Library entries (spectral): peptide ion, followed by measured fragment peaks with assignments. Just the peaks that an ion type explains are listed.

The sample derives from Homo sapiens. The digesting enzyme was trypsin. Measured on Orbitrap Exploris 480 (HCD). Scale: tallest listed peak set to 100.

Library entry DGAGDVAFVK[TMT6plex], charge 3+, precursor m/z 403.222
120.081 = 100.0 F immonium
145.060 = 3.9 a2
173.055 = 17.1 b2
187.107 = 3.0 int. DV-CO
215.104 = 2.0 int. DV
216.098 = 2.7 a3
230.170 = 23.3 intact tag
244.092 = 15.6 b3
272.124 = 3.7 int. GDV
283.105 = 3.9 b4-H2O
301.115 = 7.4 b4
376.275 = 72.9 y1
398.129 = 8.0 b5-H2O
416.141 = 9.4 b5
475.342 = 31.9 y2
497.197 = 2.6 b6-H2O
515.205 = 2.0 b6
622.412 = 11.8 y3
693.455 = 2.1 y4
Assignment confidence: firm, 99%

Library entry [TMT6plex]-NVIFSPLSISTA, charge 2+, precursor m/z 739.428
120.081 = 65.0 F immonium
161.091 = 8.4 int. ST-CO
173.092 = 7.3 y2-H2O
173.128 = 13.9 int. LS-CO
183.148 = 19.7 int. PL-CO
189.087 = 16.9 int. ST
191.103 = 14.1 y2
201.124 = 10.0 int. LS
211.144 = 13.1 int. PL
230.170 = 78.9 intact tag
280.165 = 34.8 int. SPL-H2O
298.175 = 12.1 int. SPL
344.212 = 15.5 b1
385.206 = 5.5 int. SPLS
415.286 = 13.0 a2
443.282 = 44.3 b2
556.365 = 63.5 b3
591.339 = 6.7 y6
703.431 = 58.9 b4
762.467 = 7.7 a5
772.451 = 40.3 b5-H2O
790.466 = 100.0 b5
887.507 = 5.3 b6
1000.600 = 18.7 b7
1069.616 = 28.5 b8-H2O
1087.628 = 12.4 b8
Assignment confidence: firm, 99%

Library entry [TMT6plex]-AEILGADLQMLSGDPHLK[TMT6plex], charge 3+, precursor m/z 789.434
110.071 = 43.4 H immonium
201.122 = 7.6 int. LS
207.123 = 6.7 int. PH-CO
230.170 = 100.0 intact tag
235.119 = 17.6 int. PH
244.094 = 10.3 int. GAD
273.210 = 5.6 a1
313.713 = 18.9 y3++
362.239 = 15.2 y4++
376.276 = 78.6 y1
430.248 = 14.4 b2
489.360 = 53.5 y2
543.333 = 21.4 b3
626.424 = 12.7 y3
656.419 = 25.9 b4
713.438 = 16.0 b5
723.473 = 62.6 y4
784.484 = 11.7 b6
899.502 = 81.1 b7
982.552 = 12.5 y7
1012.599 = 16.7 b8
1140.640 = 16.3 b9
Assignment confidence: good, 90%